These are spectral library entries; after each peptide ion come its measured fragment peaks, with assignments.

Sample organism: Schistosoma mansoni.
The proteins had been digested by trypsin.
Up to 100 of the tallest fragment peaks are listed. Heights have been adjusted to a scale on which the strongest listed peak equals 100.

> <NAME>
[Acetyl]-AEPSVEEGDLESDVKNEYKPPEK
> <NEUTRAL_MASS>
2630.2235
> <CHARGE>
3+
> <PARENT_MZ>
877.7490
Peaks
mz:185.092 int:15 <int(PS)>
mz:187.108 int:1 <y3 2+>
mz:195.112 int:1 <int(PP)>
mz:201.124 int:1 <int(VE-CO)>
mz:209.092 int:1 <int(EP-H2O)>
mz:227.102 int:2 <int(EP)>
mz:229.119 int:3 <int(VE)>
mz:238.155 int:2
mz:243.098 int:5 <b2>
mz:243.135 int:1 <int(LE)>
mz:245.114 int:2
mz:256.166 int:2
mz:258.146 int:1 <y2-H2O>
mz:259.092 int:1 <int(EE)>
mz:266.150 int:12 <int(PSV-H2O)>
mz:278.113 int:1
mz:284.161 int:4 <int(PSV)>
mz:296.125 int:2
mz:302.098 int:1 <int(EGD)>
mz:324.156 int:3 <int(PPE)>
mz:340.151 int:1 <b3>
mz:342.166 int:16
mz:367.198 int:5
mz:373.209 int:11 <y3>
mz:377.180 int:1
mz:385.210 int:1
mz:393.867 int:5
mz:395.194 int:4
mz:409.172 int:5 <b4-H2O>
mz:413.130 int:3
mz:413.203 int:8 <int(EPSV)>
mz:427.183 int:1 <b4>
mz:445.195 int:1 <int(SVEE)>
mz:452.251 int:10 <y4-H2O>
mz:470.261 int:100 <y4>
mz:508.242 int:1 <b5-H2O>
mz:524.238 int:2
mz:526.215 int:3
mz:542.246 int:4 <int(PSVEE)>
mz:544.224 int:1
mz:547.270 int:2
mz:598.355 int:6 <y5>
mz:617.243 int:2
mz:655.258 int:1
mz:663.347 int:5
mz:714.294 int:8
mz:761.417 int:9 <y6>
mz:773.374 int:1 <y13-NH3 2+>
mz:827.377 int:1
mz:836.377 int:2
mz:872.446 int:1 <y7-H2O>
mz:890.465 int:3 <y7>
mz:956.417 int:2
mz:964.466 int:2
mz:965.267 int:1
mz:1004.506 int:17 <y8>
mz:1045.487 int:1
mz:1073.467 int:1
mz:1093.521 int:1
mz:1132.598 int:14 <y9>
mz:1147.063 int:1
mz:1158.474 int:5
mz:1195.580 int:1
mz:1206.601 int:2
mz:1216.538 int:2
mz:1231.664 int:8 <y10>
mz:1378.652 int:2
mz:1433.727 int:11 <y12>
mz:1508.671 int:2
mz:1509.651 int:2
mz:1562.755 int:7
mz:1575.325 int:7
mz:1575.583 int:3
mz:1618.714 int:2
mz:1636.718 int:3
mz:1735.781 int:2
mz:1822.824 int:7
mz:1870.683 int:2
mz:1919.873 int:10
mz:2271.638 int:2
END
Probability correct: 0.99

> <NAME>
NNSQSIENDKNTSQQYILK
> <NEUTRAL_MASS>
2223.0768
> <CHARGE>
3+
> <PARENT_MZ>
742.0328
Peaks
mz:154.505 int:5
mz:163.665 int:5
mz:167.045 int:27
mz:167.055 int:8
mz:170.056 int:10
mz:173.128 int:24 <int(SI-CO)>
mz:175.119 int:11
mz:181.061 int:11
mz:181.097 int:8
mz:184.072 int:58 <int(NS-H2O)>
mz:184.326 int:6
mz:195.040 int:51
mz:198.087 int:8 <int(SQ-H2O)>
mz:201.098 int:14 <a2>
mz:201.123 int:10 <int(SI)>
mz:202.082 int:10 <int(NS)>
mz:208.072 int:6
mz:209.092 int:7
mz:212.067 int:100 <b2-NH3>
mz:216.098 int:37 <int(SQ)>
mz:226.082 int:6
mz:226.118 int:13
mz:229.093 int:92 <b2>
mz:242.186 int:9 <y2-H2O>
mz:257.125 int:7 <int(QQ)>
mz:260.197 int:73 <y2>
mz:270.759 int:7
mz:271.497 int:7
mz:281.088 int:18
mz:282.072 int:24
mz:285.120 int:9
mz:292.130 int:15 <int(QY)>
mz:297.155 int:6
mz:298.115 int:15 <b3-H2O>
mz:299.061 int:14
mz:299.099 int:40 <b3-NH3>
mz:316.125 int:28 <b3>
mz:360.031 int:8
mz:370.501 int:4
mz:373.282 int:18 <y3>
mz:392.121 int:11
mz:403.091 int:8
mz:403.118 int:8
mz:403.184 int:8
mz:403.241 int:7
mz:405.213 int:10 <int(QYI)>
mz:406.837 int:8
mz:409.148 int:7
mz:427.157 int:10 <b4-NH3>
mz:462.127 int:8
mz:497.163 int:8
mz:536.344 int:41 <y4>
mz:614.283 int:16
mz:629.342 int:8
mz:647.377 int:11 <y5-NH3>
mz:653.098 int:9
mz:664.405 int:12 <y5>
mz:715.335 int:9
mz:738.990 int:10
mz:831.856 int:10
mz:879.489 int:40 <y7>
mz:884.410 int:14
mz:945.472 int:10
mz:980.538 int:67 <y8>
mz:1094.592 int:70 <y9>
mz:1192.584 int:18
mz:1219.000 int:11
mz:1291.419 int:12
mz:1367.390 int:12
mz:1435.722 int:13
mz:1472.531 int:14
mz:1612.453 int:23
mz:1612.670 int:30
mz:2070.269 int:16
mz:2116.936 int:16
mz:2268.088 int:16
END
Probability correct: 0.99

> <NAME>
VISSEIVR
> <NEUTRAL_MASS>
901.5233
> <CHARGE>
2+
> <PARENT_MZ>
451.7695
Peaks
mz:69.071 int:3
mz:72.082 int:65 <imm. V>
mz:74.061 int:2
mz:80.583 int:1
mz:80.585 int:4
mz:80.589 int:2
mz:84.045 int:3 <imm. E-H2O>
mz:84.082 int:6
mz:86.097 int:100 <imm. L/I>
mz:97.288 int:2
mz:97.293 int:1
mz:102.055 int:5 <imm. E>
mz:110.072 int:6
mz:120.081 int:3
mz:129.102 int:9
mz:130.086 int:3
mz:136.076 int:15
mz:139.124 int:7
mz:143.118 int:33
mz:147.113 int:6
mz:171.113 int:10
mz:173.129 int:3 <int(IS-CO)>
mz:175.119 int:11 <y1>
mz:185.165 int:53 <a2>
mz:186.124 int:1
mz:193.097 int:18
mz:197.129 int:2
mz:198.708 int:4
mz:201.123 int:5 <int(IS)>
mz:204.134 int:7
mz:207.113 int:2
mz:213.160 int:10 <b2>
mz:215.140 int:2 <int(EI-CO)>
mz:221.093 int:2
mz:223.108 int:1
mz:225.123 int:1 <int(EI-H2O)>
mz:235.107 int:1
mz:243.134 int:2 <int(EI)>
mz:245.077 int:1
mz:246.181 int:8
mz:257.161 int:3 <y2-NH3>
mz:259.123 int:1
mz:286.103 int:3 <int(SSE-H2O)>
mz:304.114 int:3 <int(SSE)>
mz:319.162 int:4
mz:354.166 int:1
mz:358.161 int:2
mz:361.208 int:3
mz:387.271 int:7 <y3>
mz:389.206 int:1
mz:417.199 int:4 <int(ISSE)>
mz:469.195 int:2
mz:472.241 int:1
mz:482.224 int:1
mz:487.204 int:3
mz:490.252 int:3
mz:516.314 int:3 <y4>
mz:569.257 int:11
mz:586.268 int:1
mz:603.343 int:11 <y5>
mz:672.370 int:3 <y6-H2O>
mz:682.341 int:4
mz:690.379 int:96 <y6>
mz:714.365 int:3
mz:732.379 int:11
mz:746.641 int:1
mz:785.448 int:1 <y7-H2O>
mz:803.462 int:6 <y7>
END
Probability correct: 0.99

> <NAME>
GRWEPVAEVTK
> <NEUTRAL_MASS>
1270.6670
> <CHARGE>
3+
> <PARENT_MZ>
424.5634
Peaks
mz:91.055 int:1
mz:99.770 int:1
mz:101.108 int:1 <imm. K>
mz:102.055 int:7 <imm. E>
mz:110.072 int:7
mz:115.087 int:4
mz:120.081 int:11
mz:129.102 int:24 <y1-H2O>
mz:130.050 int:2
mz:130.065 int:19
mz:130.086 int:9 <y1-NH3>
mz:136.076 int:16
mz:147.113 int:15 <y1>
mz:155.081 int:2
mz:159.092 int:6 <imm. W>
mz:169.134 int:12 <int(PV-CO)>
mz:171.113 int:2 <int(VA)>
mz:173.092 int:5 <int(AE-CO)>
mz:173.128 int:4 <int(VT-CO)>
mz:175.119 int:2
mz:181.097 int:1
mz:183.113 int:1 <int(VT-H2O)>
mz:187.087 int:1
mz:187.144 int:1
mz:197.104 int:7 <b2-NH3>
mz:197.129 int:3 <int(PV)>
mz:201.087 int:15 <int(AE)>
mz:201.124 int:7 <int(VT)>
mz:204.135 int:4
mz:209.092 int:2 <int(EP-H2O)>
mz:214.087 int:1
mz:214.130 int:13 <b2>
mz:227.102 int:2 <int(EP)>
mz:230.150 int:7 <y2-H2O>
mz:248.161 int:30 <y2>
mz:254.126 int:1
mz:261.200 int:1
mz:267.149 int:2
mz:275.171 int:1
mz:283.145 int:2
mz:288.177 int:2
mz:290.654 int:1
mz:299.658 int:2
mz:300.156 int:7 <int(VAE)>
mz:313.657 int:5 <b5 2+>
mz:329.219 int:1 <y3-H2O>
mz:347.229 int:14 <y3>
mz:372.218 int:1 <y7 2+>
mz:382.183 int:4
mz:397.209 int:3 <int(EPVA)>
mz:400.214 int:8 <b3>
mz:401.204 int:6 <int(AEVT)>
mz:401.968 int:1
mz:402.005 int:1
mz:422.215 int:4
mz:458.263 int:6 <y4-H2O>
mz:476.271 int:10 <y4>
mz:497.247 int:4
mz:501.256 int:23 <a4>
mz:511.242 int:7 <b4-H2O>
mz:529.253 int:100 <b4>
mz:547.309 int:62 <y5>
mz:552.145 int:1
mz:583.299 int:6
mz:626.305 int:20 <b5>
mz:646.377 int:13 <y6>
mz:697.379 int:6 <a6>
mz:725.374 int:6 <b6>
mz:736.344 int:2
mz:743.432 int:5 <y7>
mz:748.427 int:6
mz:849.415 int:2
END
Probability correct: 0.99

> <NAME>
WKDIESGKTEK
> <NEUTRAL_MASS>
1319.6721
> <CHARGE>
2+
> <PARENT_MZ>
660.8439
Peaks
mz:99.768 int:2
mz:101.071 int:8
mz:101.108 int:1 <imm. K>
mz:103.088 int:1
mz:110.071 int:6
mz:111.901 int:1
mz:112.630 int:1
mz:122.655 int:1
mz:129.102 int:58 <y1-H2O>
mz:130.065 int:2
mz:130.086 int:3 <y1-NH3>
mz:132.081 int:2
mz:147.112 int:7 <y1>
mz:158.060 int:5
mz:159.092 int:33 <imm. W>
mz:162.402 int:1
mz:170.060 int:23
mz:170.608 int:2
mz:175.119 int:3
mz:176.441 int:1
mz:179.009 int:1
mz:186.124 int:4 <int(GK)>
mz:197.128 int:3
mz:201.123 int:2 <int(DI-CO)>
mz:215.139 int:4
mz:225.124 int:3
mz:226.118 int:1
mz:229.118 int:2 <int(DI)>
mz:238.294 int:1
mz:239.114 int:3
mz:244.129 int:2 <int(KD)>
mz:258.144 int:1 <y2-H2O>
mz:270.160 int:16
mz:272.124 int:2
mz:273.156 int:2 <int(SGK)>
mz:294.055 int:1
mz:298.155 int:49 <b2-NH3>
mz:303.528 int:2
mz:306.160 int:3
mz:315.181 int:9 <b2>
mz:330.582 int:1
mz:353.183 int:3
mz:377.203 int:7 <y3>
mz:385.184 int:2
mz:385.209 int:1
mz:395.044 int:1
mz:395.101 int:2
mz:395.142 int:6
mz:395.175 int:6
mz:413.181 int:2 <b3-NH3>
mz:430.207 int:12 <b3>
mz:485.234 int:2
mz:505.300 int:2 <y4>
mz:545.125 int:2
mz:562.015 int:2
mz:562.320 int:8 <y5>
mz:564.243 int:3
mz:649.352 int:18 <y6>
mz:693.284 int:9
mz:706.535 int:2
mz:760.385 int:4 <y7-H2O>
mz:778.393 int:20 <y7>
mz:821.380 int:14
mz:860.394 int:4
mz:891.477 int:26 <y8>
mz:932.420 int:2
mz:945.145 int:2
mz:949.440 int:9
mz:988.495 int:8 <y9-H2O>
mz:999.434 int:2
mz:1006.505 int:100 <y9>
mz:1077.505 int:3
mz:1134.598 int:12 <y10>
mz:1336.484 int:3
END
Probability correct: 0.99